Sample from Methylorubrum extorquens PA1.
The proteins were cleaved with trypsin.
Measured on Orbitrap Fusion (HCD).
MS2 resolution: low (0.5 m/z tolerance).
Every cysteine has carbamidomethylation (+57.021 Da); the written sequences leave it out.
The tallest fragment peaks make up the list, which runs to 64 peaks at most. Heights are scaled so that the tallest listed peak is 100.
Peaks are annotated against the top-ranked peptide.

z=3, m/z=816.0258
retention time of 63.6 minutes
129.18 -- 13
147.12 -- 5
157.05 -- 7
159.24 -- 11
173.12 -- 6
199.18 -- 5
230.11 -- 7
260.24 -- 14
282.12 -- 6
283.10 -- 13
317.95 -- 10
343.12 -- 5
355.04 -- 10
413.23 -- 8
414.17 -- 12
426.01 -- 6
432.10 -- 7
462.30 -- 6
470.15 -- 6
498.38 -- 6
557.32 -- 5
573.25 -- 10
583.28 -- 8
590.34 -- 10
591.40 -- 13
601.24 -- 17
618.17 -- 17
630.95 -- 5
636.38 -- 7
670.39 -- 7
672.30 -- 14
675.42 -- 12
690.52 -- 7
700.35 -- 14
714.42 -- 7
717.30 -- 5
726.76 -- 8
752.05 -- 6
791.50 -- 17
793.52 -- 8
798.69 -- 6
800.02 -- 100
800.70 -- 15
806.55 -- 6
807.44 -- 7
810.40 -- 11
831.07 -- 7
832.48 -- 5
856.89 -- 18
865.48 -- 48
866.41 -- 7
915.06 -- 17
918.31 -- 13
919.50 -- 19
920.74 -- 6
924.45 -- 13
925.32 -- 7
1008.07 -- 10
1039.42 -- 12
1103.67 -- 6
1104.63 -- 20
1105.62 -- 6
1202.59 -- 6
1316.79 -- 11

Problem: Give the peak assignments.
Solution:
  147.12 y1 +K
  260.24 y2 +L
  462.30 y4 +SD
  924.45 y8
  1039.42 y9 +D
  1202.59 y10 +Y
  800.02 y14^2+
  865.48 y15^2+ +M
  915.06 y16^2+ +V
  1008.07 y17^2+ +W
  672.30 y17^3+
  317.95 b3 +SDD
  432.10 b4 +N
  618.17 b5 +W
  717.30 b6 +V
  919.50 b16^2+
  129.18 y1-H2O
  591.40 y5-H2O
  414.17 b4-H2O
  601.24 b5-NH3
  700.35 b6-NH3
  856.89 y15-NH3^2+ or y15-H2O^2+
  810.40 p-H2O^3+
  159.24 Imm-W
  925.32 y8 M+1

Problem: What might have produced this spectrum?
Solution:
#1 SDDNWVMPGKNYDSNNFSDLK, 99%

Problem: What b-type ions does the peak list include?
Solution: b3, b4, b5, b6 and b16.